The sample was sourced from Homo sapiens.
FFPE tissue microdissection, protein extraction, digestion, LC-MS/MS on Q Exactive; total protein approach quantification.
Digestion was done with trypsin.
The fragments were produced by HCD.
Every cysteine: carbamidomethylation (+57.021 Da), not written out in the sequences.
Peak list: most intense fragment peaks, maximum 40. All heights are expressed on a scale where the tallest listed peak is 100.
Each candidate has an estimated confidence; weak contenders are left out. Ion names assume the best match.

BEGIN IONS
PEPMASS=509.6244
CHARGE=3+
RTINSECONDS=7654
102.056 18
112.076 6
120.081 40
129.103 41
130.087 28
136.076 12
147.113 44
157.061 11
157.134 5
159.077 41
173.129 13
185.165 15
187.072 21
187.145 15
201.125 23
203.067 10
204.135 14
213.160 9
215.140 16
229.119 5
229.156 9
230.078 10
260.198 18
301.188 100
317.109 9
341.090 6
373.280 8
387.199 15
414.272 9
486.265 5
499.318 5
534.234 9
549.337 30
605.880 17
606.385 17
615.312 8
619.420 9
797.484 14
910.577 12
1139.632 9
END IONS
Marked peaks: y1 (147.11) | y2 (204.14) | y3 (301.19) | y4 (414.27) | y10++ (549.34) | y11++ (605.88) | b2 (203.07) | b3 (317.11) | y1-H2O (129.10) | y1-NH3 (130.09) | internal-LTDR (486.27) | y11++ M+1 (606.39)
Likeliest peptide: SN[+0.9840]NLTDRIVVIPGK
Probability: 95%
Other possibilities: nothing close
Modifications: deamidation on N2
Molecular formula: C66H115N19O22
Mass error: +3.2 ppm
Stretches of unproven order: S1-N2, T5-V10